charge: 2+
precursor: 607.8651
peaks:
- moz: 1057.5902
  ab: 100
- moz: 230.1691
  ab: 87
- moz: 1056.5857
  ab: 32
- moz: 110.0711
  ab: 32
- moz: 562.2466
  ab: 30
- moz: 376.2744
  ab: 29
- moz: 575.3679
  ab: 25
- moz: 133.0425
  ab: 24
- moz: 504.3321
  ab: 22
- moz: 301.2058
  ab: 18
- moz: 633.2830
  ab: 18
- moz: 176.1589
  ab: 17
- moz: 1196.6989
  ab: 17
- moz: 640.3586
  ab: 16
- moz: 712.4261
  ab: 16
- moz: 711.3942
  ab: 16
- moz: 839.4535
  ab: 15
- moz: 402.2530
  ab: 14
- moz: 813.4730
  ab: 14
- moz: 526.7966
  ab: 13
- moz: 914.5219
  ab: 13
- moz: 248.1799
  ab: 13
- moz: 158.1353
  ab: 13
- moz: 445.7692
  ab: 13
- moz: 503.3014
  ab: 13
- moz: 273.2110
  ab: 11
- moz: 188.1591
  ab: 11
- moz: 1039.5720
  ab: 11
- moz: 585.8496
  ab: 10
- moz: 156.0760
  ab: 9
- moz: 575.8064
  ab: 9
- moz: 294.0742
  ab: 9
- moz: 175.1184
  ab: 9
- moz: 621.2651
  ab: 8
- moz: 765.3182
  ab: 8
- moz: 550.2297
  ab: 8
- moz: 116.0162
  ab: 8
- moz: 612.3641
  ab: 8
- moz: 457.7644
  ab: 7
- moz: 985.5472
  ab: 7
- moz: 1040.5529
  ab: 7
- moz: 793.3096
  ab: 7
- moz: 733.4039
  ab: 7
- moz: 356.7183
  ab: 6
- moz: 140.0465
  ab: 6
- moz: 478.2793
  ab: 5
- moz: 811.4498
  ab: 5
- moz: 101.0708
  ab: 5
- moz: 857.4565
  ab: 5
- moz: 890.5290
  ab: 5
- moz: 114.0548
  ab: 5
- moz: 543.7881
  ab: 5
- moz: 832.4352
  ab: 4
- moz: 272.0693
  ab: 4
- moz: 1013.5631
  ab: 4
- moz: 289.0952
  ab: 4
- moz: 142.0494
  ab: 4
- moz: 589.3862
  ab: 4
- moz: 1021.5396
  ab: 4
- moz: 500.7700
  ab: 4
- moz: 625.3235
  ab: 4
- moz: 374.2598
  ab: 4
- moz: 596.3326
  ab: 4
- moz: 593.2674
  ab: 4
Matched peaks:
376.2744: y(1) +K(tmt)
504.3321: y(2) +Q
575.3679: y(3) +A
712.4261: y(4) +H
356.7183: y(4)(2+)
813.4730: y(5) +T
914.5219: y(6) +T
457.7644: y(6)(2+)
301.2058: b(1) +(tmt)-A
402.2530: b(2) +T
503.3014: b(3) +T
640.3586: b(4) +H
711.3942: b(5) +A
839.4535: b(6) +Q
273.2110: a(1)
374.2598: a(2)
612.3641: a(4)
101.0708: imm. Q
110.0711: imm. H
230.1691: cleaved tag
Likeliest peptide: (tmt)-ATTHAQK(tmt) [0.99]
Modified residues: a TMT 6/10/11-plex tag on the N-terminus and a TMT 6/10/11-plex tag on K7
Molecular formula: C47[13C]8H93N13[15N]2O15
Theoretical neutral mass: 1213.7185 Da
Error: -2.3 ppm
Protein match: t-SNARE coiled-coil homology domain-containing protein (NEMVEDRAFT_v1g245317, A7SHI7)

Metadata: The sample was obtained from Nematostella vectensis. Sample details: material: decellularized mesoglea (extracellular matrix). Protein cleavage by trypsin. Source instrument: Q Exactive.